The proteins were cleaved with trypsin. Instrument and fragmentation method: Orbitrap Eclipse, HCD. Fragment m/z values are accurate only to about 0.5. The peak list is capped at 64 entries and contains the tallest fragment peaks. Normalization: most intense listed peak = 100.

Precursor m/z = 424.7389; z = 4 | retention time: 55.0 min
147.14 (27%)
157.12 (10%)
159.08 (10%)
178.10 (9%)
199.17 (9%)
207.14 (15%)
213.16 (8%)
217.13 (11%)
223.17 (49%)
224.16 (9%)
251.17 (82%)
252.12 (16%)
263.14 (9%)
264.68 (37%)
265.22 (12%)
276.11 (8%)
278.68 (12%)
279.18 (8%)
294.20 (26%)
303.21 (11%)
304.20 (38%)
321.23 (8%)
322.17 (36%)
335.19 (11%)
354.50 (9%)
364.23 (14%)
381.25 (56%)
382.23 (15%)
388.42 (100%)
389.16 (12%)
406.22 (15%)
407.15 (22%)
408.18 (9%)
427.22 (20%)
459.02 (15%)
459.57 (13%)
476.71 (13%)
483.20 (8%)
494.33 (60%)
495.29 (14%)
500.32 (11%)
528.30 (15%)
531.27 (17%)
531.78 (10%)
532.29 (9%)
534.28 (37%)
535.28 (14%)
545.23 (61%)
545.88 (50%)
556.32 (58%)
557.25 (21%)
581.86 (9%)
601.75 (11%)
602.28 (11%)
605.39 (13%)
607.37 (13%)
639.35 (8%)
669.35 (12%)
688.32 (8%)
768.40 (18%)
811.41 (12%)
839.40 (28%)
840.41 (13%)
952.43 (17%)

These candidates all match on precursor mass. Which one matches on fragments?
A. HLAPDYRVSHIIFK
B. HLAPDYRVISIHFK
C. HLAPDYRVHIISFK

Option C. Matched b and y ions by option: 15 for A, 14 for B and 21 for C.

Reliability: 0.99
What each peak is: 388.42 -> y_9³⁺, 251.17 -> b_2, 545.23 -> b_9²⁺, 494.33 -> y_4, 381.25 -> y_3, 223.17 -> a_2, 304.20 -> b_3-H2O or y_5²⁺, 534.28 -> b_5, 322.17 -> b_3, 147.14 -> y_1, 294.20 -> y_2, 427.22 -> b_7²⁺, 952.43 -> b_8, 382.23 -> y_3 isotope, 495.29 -> y_4 isotope, 535.28 -> b_5 isotope, 364.23 -> y_3-NH3 or b_9³⁺, 607.37 -> y_5, 669.35 -> a_6, 500.32 -> y_8²⁺, 601.75 -> b_10²⁺, 581.86 -> y_9²⁺, 639.35 -> y_10²⁺